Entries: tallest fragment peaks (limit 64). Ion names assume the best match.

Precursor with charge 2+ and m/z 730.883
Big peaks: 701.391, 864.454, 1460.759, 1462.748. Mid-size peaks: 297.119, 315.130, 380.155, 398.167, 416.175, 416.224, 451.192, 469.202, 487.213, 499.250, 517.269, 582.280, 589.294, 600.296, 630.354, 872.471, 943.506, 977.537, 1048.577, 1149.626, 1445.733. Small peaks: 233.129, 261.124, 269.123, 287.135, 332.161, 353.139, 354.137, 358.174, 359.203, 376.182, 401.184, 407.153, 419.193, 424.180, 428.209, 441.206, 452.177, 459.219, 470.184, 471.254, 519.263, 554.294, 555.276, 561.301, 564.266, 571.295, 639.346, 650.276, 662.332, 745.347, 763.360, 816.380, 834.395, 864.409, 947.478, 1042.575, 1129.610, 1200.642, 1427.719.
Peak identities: 662.33: y6, 872.47: y8, 943.51: y9, 1042.58: y10, 1129.61: y11, 1200.64: y12, 261.12: b2, 332.16: b3, 419.19: b4, 589.29: b6, 401.18: b4-H2O, 571.30: b6-H2O, 233.13: a2, 561.30: a6, 1460.76: precursor
Best match: PYASVAPISEAVEK
Reliability: fairly high
Runners-up: n/a
Molecular formula: C66H105N15O22
Monoisotopic mass: 1459.7559 Da
Intensity explained: 20%
Bonds covered: 6 of 13
Source protein: Uncharacterized protein (Amuc_1411, B2UKW1)
Residues: 138-151
Observed mass: 1459.751 Da
Order taken from the database: P1-Y2, P7-I8, S9-K14

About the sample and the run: The biological source of the sample is Akkermansia muciniphila ATCC BAA-835. Sample details: strain: ATCC BAA-835; treatment: monoculture; medium: BHI base medium; material: cell pellet; time: 24 h. Proteolysis: trypsin. Instrument of acquisition: timsTOF Pro.